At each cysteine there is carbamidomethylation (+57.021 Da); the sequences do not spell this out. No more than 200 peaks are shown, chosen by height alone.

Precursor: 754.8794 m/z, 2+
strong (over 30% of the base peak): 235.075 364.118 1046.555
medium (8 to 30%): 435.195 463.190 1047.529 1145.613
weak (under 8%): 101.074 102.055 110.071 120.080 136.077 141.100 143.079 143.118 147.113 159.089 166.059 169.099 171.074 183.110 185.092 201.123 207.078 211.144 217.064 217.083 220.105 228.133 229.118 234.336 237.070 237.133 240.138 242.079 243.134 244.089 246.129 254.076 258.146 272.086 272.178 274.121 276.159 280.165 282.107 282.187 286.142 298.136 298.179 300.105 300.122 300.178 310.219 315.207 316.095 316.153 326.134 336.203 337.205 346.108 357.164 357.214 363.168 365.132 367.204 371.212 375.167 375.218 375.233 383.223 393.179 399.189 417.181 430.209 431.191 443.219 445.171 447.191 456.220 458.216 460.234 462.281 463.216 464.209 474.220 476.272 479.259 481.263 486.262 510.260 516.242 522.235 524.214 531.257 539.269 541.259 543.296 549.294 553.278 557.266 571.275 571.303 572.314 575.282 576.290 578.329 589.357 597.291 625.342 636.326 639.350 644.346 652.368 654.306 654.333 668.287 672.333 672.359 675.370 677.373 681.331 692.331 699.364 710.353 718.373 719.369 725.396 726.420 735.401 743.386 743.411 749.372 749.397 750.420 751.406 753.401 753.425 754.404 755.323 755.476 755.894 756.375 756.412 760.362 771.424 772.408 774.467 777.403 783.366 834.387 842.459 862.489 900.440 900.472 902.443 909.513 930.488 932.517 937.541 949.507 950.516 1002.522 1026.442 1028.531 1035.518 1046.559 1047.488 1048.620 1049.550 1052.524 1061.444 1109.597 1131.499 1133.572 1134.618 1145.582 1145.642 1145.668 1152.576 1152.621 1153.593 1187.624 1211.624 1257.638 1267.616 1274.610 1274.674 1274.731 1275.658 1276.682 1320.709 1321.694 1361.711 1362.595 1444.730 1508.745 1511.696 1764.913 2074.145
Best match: M(+15.99)SEVPSLCLTVEK - probable, 90%
PTMs: oxidation on M1
Elemental formula: C63H109N15O23S2
Calculated monoisotopic mass: 1507.7262 Da
Mass error: +11.9 ppm
Backbone bonds with an ion: 12 of 12
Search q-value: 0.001
Protein match: Transaldolase (TALDO1, A0A6A5DZR9)
Location: 256-268
Species: Schistosoma haematobium
Residues the ladder does not order: none
Identified fragments:
102.055  imm E
147.113  y1
185.092  internal-PS
201.123  internal-SL
207.078  a2
217.064  b2-H2O
217.083  internal-SE
229.118  internal-EV
235.075  b2
246.129  internal-LC-CO
258.146  y2-H2O
274.121  internal-LC
276.159  y2
280.165  internal-PSL-H2O
298.179  internal-PSL
300.122  b3-CH4SO
316.153  internal-SEV
346.108  b3-H2O
357.214  y3-H2O
364.118  b3
375.218  y3
399.189  b4-CH4SO
435.195  a4
445.171  b4-H2O
463.190  b4
476.272  y4
589.357  y5
672.359  y12-H2O^2
749.397  y6
760.362  b7
862.489  y7
949.507  y8
950.516  y8 13C
1028.531  y9-H2O
1046.555  y9
1145.613  y10
1257.638  y11-NH3
1274.674  y11
1361.711  y12
1508.745  precursor

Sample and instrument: Sample: Schistosoma haematobium. First in-depth proteomic characterisation of Schistosoma haematobium extracts that interact with the host: adult excretory/secretory products, adult tegument, egg excretory/secretory products and soluble egg antigens. Adult ES, tegument and egg ES were fractionated by OFFGEL electrophoresis into 24 fractions per replicate, while soluble egg antigen samples were digested in solution; numbers of replicates differ between extracts. Adult/egg ES from 72 h serum-free Basch culture, tegument by freeze/thaw/vortex, SEA by urea/SDS lysis; OFFGEL fractionation (24 fractions) or in-solution trypsin digest; C18 nanoLC, TripleTOF 5600 DDA (IDA, top 20). Conditions of this sample: strain: Egyptian strain. Protein cleavage by trypsin. The measurements were made on TripleTOF 5600.